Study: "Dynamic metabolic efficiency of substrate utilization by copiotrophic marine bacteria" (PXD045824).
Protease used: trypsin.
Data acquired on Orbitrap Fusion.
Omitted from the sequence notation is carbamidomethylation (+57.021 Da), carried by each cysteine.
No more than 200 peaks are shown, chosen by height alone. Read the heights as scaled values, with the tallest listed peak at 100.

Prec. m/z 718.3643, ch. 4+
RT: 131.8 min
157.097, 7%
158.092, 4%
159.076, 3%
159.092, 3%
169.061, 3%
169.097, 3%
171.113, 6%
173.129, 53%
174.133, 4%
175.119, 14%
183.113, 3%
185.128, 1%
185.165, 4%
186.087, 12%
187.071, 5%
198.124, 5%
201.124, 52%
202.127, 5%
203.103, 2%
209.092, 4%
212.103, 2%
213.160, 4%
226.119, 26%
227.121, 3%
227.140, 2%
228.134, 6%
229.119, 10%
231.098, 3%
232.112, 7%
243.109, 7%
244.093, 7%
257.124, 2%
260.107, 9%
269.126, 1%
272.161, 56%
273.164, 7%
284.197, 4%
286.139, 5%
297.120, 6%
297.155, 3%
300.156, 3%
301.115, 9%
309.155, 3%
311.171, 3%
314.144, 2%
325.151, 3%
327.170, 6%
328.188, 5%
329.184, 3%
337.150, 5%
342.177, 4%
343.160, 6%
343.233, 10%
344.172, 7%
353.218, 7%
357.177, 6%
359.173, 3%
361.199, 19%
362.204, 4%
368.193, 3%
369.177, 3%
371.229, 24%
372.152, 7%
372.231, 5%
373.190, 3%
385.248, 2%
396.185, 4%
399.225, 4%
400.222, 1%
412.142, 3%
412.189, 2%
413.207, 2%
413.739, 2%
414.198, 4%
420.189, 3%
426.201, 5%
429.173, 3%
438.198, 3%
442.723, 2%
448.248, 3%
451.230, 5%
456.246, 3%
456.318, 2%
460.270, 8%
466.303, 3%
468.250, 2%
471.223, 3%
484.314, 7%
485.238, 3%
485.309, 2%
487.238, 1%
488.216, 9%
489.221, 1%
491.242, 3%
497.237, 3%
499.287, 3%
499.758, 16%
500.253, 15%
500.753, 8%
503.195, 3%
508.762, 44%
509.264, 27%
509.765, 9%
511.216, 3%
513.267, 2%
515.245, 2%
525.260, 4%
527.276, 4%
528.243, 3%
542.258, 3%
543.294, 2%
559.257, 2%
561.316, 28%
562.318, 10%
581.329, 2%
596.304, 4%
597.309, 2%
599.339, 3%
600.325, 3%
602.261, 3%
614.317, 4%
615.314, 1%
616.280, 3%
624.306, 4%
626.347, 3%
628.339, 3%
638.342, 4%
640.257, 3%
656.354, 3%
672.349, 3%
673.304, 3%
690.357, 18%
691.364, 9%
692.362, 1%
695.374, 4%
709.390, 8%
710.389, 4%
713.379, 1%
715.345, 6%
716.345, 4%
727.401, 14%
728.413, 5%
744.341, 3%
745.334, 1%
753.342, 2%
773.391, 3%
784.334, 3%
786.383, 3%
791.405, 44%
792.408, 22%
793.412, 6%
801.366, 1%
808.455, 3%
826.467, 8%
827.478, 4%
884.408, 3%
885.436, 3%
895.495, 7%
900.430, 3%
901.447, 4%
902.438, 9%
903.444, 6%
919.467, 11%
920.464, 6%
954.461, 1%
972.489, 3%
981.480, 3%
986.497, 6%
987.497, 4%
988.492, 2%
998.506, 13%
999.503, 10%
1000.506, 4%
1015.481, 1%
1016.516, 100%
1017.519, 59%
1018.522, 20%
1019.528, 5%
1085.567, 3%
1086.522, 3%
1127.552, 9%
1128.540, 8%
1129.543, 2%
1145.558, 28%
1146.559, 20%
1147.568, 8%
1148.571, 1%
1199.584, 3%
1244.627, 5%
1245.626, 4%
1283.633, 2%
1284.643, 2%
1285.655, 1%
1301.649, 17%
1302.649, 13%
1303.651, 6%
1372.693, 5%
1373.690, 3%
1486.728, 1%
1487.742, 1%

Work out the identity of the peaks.
175.119 y1 +R, 361.199 y2 +W, 460.270 y3 +V, 561.316 y4 +T, 690.357 y5 +E, 791.405 y6 +T, 919.467 y7 +Q, 1016.516 y8 +P, 508.762 y8^2, 1145.558 y9 +E, 1244.627 y10 +V, 1301.649 y11 +G, 1372.693 y12 +A, 1486.728 y13 +N, 201.124 b2 +SL, 272.161 b3 +A, 371.229 b4 +V, 484.314 b5 +L, 599.339 b6 +D, 727.401 b8 +GA, 826.467 b9 +V, 986.497 b10 +C, 1085.567 b11 +V, 158.092 y1-NH3, 344.172 y2-NH3, 672.349 y5-H2O, 773.391 y6-H2O, 901.447 y7-H2O, 902.438 y7-NH3, 451.230 y7-H2O^2, 998.506 y8-H2O, 499.758 y8-H2O^2, 500.253 y8-NH3^2, 1127.552 y9-H2O, 1128.540 y9-NH3, 1283.633 y11-H2O, 183.113 b2-H2O, 353.218 b4-H2O, 466.303 b5-H2O, 581.329 b6-H2O, 709.390 b8-H2O, 808.455 b9-H2O, 173.129 a2, 343.233 a4, 456.318 a5, 157.097 int(GV), 159.076 int(DA-CO), 171.113 int(AV), 185.128 int(LA), 185.165 int(VL-CO), 186.087 int(AN), 187.071 int(DA), 198.124 int(PQ-CO), 203.103 int(TE-CO), 213.160 int(VL), 226.119 int(PQ), 228.134 int(GAV), 229.119 int(LD), 231.098 int(TE), 232.112 int(VC-CO), 243.109 int(NAG), 244.093 int(DGA), 257.124 int(ANA), 260.107 int(VC), 284.197 int(LAV), 286.139 int(LDG), 300.156 int(LDA), 301.115 int(DAN), 314.144 int(ANAG), 328.188 int(VLD), 342.177 int(NAGV), 343.160 int(DGAV), 357.177 int(LDGA), 359.173 int(VCV), 372.152 int(DANA), 373.190 int(CVL), 399.225 int(AVLD), 414.198 int(LDAN), 488.216 int(CVLD), 159.092 Imm-W, 174.133 a2 M+1, 202.127 b2 M+1, 227.121 int(PQ) M+1, 273.164 b3 M+1, 362.204 y2 M+1, 372.231 b4 M+1, 489.221 int(CVLD) M+1, 500.753 y8-NH3^2 M+1, 509.264 y8^2 M+1, 509.765 y8^2 M+2, 562.318 y4 M+1, 691.364 y5 M+1, 692.362 y5 M+2, 710.389 b8-H2O M+1, 792.408 y6 M+1, 793.412 y6 M+2, 903.444 y7-NH3 M+1, 920.464 y7 M+1, 987.497 b10 M+1, 988.492 b10 M+2, 999.503 y8-H2O M+1, 1000.506 y8-H2O M+2, 1017.519 y8 M+1, 1018.522 y8 M+2, 1019.528 y8 M+3, 1129.543 y9-NH3 M+1, 1146.559 y9 M+1, 1147.568 y9 M+2, 1148.571 y9 M+3, 1245.626 y10 M+1, 1284.643 y11-H2O M+1, 1285.655 y11-H2O M+2, 1302.649 y11 M+1, 1303.651 y11 M+2, 1373.690 y12 M+1, 1487.742 y13 M+1

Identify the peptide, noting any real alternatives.
SLAVLDGAVCVLDANAGVEPQTETVWR - 0.99

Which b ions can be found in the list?
b2, b3, b4, b5, b6, b8, b9, b10 and b11.

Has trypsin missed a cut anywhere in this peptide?
None.

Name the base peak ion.
The peak at m/z 1016.516 is the ion y8, which here means the last 8 residues (PQTETVWR), charge 1+.

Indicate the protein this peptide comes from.
Elongation factor G (fusA, Q5LMR4, Ruegeria pomeroyi), residues 106 to 132.